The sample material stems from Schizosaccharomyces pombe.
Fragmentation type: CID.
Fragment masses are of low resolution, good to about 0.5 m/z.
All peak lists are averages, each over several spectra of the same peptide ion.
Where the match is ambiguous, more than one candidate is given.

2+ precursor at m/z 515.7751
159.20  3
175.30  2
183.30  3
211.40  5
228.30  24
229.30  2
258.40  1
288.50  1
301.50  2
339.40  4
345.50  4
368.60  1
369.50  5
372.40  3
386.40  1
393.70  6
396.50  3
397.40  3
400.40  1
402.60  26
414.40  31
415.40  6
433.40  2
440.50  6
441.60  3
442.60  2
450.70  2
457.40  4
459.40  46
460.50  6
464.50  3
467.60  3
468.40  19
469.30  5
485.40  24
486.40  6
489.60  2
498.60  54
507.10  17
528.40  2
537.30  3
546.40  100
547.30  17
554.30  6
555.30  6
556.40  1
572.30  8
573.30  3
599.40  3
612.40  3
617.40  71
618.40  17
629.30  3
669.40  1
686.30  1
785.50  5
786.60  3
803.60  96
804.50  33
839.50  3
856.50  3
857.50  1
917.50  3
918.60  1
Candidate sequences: {"LNWASGGGLR": "99%"}
PTMs: none
Formula: C45H71N15O13
Calculated mass: 1029.5356 Da
Share of listed intensity explained: 83%
Cleavages seen: 8 of 9
Source protein: Uncharacterized RNA-binding protein C23E6.01c (SPBC23E6.01c, O60176)
Location: 167-176
Taxon: Schizosaccharomyces pombe
Stretches of unproven order: G8-L9
Annotation: y1 +R at 175.30; y3 +GL at 345.50; y5 +GG at 459.40; y6 +S at 546.40; y7 +A at 617.40; y8 +W at 803.60; y8++ at 402.60; y9 +N at 917.50; b2 +LN at 228.30; b3 +W at 414.40; b4 +A at 485.40; b5 +S at 572.30; b6 +G at 629.30; b9 +GGL at 856.50; y6-H2O at 528.40; y7-H2O at 599.40; y8-H2O at 785.50; b3-NH3 at 397.40; b4-NH3 at 468.40; b5-NH3 at 555.30; b6-NH3 at 612.40; b7-NH3 at 669.40; b9-NH3 at 839.50; a3 at 386.40; a4 at 457.40; prec-H2O++ at 507.10; immonium W at 159.20; b3 isotope at 415.40; y5 isotope at 460.50; b4-NH3 isotope at 469.30; b4 isotope at 486.40; y6 isotope at 547.30; b5-NH3 isotope at 556.40; b5 isotope at 573.30; y7 isotope at 618.40; y8 isotope at 804.50; b9 isotope at 857.50; y9 isotope at 918.60